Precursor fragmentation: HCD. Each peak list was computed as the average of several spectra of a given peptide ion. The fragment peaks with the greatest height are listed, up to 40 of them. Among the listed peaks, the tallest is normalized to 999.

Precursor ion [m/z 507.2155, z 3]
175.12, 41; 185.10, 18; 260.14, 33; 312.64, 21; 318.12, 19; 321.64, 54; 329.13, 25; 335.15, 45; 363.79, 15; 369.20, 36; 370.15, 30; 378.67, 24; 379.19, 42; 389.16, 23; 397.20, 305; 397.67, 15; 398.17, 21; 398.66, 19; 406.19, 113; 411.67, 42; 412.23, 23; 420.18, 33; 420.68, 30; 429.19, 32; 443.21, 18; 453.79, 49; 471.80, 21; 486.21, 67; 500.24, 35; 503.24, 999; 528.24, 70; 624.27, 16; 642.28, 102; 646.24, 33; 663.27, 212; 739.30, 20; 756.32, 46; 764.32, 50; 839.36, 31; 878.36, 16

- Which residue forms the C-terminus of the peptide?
  R, that is, arginine.

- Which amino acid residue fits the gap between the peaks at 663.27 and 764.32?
  Peak-to-peak difference 101.05; matches threonine (T), residue mass 101.05.

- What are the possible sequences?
  (itraq4)-DHMNNTC(cam)PAC(cam)R (prob. 0.99)

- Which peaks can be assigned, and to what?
  503.24 → y4
397.20 → b2
663.27 → y5
406.19 → y3
642.28 → b4
528.24 → b3
486.21 → y4-NH3
321.64 → b4^2
764.32 → y6
756.32 → b5
335.15 → y2
379.19 → b2-H2O
175.12 → y1
369.20 → a2
500.24 → a3
646.24 → y5-NH3
420.18 → b6-H2O^2
260.14 → b1
429.19 → b6^2
839.36 → b6-H2O
420.68 → b6-NH3^2
370.15 → b5-NH3^2
329.13 → internal C(cam)PA
378.67 → b5^2
389.16 → y3-NH3
312.64 → b4-H2O^2
739.30 → b5-NH3
318.12 → y2-NH3
878.36 → y7
624.27 → b4-H2O